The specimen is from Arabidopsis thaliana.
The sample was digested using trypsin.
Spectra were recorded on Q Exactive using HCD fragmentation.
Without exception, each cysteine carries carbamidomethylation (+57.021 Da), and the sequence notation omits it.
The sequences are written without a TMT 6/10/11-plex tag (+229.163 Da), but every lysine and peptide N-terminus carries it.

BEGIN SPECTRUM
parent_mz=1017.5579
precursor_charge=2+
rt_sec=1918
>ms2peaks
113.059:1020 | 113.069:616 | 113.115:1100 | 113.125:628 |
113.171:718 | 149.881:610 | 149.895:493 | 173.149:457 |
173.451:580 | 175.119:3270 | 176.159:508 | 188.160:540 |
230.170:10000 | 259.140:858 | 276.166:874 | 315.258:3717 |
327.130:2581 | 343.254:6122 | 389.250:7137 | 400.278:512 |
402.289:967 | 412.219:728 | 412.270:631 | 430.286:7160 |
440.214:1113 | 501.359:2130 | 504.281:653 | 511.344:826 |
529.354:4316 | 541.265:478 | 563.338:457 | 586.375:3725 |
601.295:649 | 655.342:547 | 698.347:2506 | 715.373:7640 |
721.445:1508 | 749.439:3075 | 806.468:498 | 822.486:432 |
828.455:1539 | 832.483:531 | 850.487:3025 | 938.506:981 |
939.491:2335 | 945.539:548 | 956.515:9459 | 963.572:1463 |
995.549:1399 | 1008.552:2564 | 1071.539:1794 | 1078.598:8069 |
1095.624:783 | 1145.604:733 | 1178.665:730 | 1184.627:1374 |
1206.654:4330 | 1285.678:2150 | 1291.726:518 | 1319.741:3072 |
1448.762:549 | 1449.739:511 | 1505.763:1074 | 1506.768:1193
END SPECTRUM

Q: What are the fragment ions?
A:
230.17,intact tag
956.52,y8
1078.60,b8
715.37,y6
430.29,b2
389.25,y3
343.25,b1
1206.65,b9
529.35,b3
586.38,b4
315.26,a1
175.12,y1
749.44,b5
1319.74,b10
850.49,b6
327.13,internal PND
1008.55,precursor-H2O 2+
698.35,y6-NH3
939.49,y8-NH3
1285.68,y11
501.36,a3
1071.54,y9
828.46,y7
721.45,a5
963.57,b7
1184.63,y10
1506.77,y13 13C
440.21,internal IPND
1505.76,y13
938.51,y8-H2O
402.29,a2
276.17,y2
259.14,y2-NH3
511.34,b3-H2O
1178.67,a9
504.28,y4
601.30,y5-NH3
832.48,b6-H2O
822.49,a6

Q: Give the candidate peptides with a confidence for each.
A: LSVGYTLDQIPNDITR 99%

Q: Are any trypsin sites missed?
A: Zero missed sites.

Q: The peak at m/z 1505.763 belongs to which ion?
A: At m/z 1505.763: y13, corresponding to the last 13 residues (GYTLDQIPNDITR), charge 1+.